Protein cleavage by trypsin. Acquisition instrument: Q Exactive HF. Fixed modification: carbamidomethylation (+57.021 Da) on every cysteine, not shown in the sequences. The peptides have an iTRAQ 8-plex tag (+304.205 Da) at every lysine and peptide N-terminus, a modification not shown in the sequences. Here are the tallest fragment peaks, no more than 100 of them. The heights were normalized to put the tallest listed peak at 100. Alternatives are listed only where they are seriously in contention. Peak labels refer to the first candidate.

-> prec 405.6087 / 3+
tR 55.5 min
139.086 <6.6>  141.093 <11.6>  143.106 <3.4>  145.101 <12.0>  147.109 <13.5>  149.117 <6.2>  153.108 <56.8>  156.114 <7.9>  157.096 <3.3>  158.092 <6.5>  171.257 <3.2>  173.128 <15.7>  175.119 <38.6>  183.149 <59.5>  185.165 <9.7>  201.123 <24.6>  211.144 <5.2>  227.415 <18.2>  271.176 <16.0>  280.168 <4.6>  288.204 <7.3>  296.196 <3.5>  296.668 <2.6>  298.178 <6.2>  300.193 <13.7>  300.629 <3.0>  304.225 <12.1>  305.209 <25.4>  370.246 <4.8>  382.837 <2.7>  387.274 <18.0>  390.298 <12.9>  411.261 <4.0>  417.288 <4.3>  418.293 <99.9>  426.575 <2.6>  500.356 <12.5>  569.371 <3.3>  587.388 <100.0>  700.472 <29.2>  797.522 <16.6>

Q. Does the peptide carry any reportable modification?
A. Negative.

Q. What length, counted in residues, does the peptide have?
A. The peptide is 8 residues long.

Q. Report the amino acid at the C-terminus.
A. Arginine, symbol R.

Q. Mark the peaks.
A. 587.388 (y5); 418.293 (b1); 183.149 (internal-PI-CO); 175.119 (y1); 700.472 (y6); 201.123 (internal-IS); 387.274 (y3); 797.522 (y7); 271.176 (y2-NH3); 173.128 (internal-IS-CO); 300.193 (internal-SLV); 390.298 (a1); 500.356 (y4); 288.204 (y2); 158.092 (y1-NH3); 298.178 (internal-PIS); 211.144 (internal-PI); 370.246 (y3-NH3); 280.168 (internal-PIS-H2O); 411.261 (internal-PISL); 569.371 (y5-H2O)

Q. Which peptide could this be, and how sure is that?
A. IPISLVLR
Chance of being right: 99%
Runners-up: none

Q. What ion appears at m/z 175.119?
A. Ion: y1. m/z: 175.119. Corresponds to the last residue (R), charge 1+.

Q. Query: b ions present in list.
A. b1.

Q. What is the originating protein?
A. Serine/threonine-protein kinase OSR1 (OXSR1, A0A8C2PLV4), residues 433 to 440.

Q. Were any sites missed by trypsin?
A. No.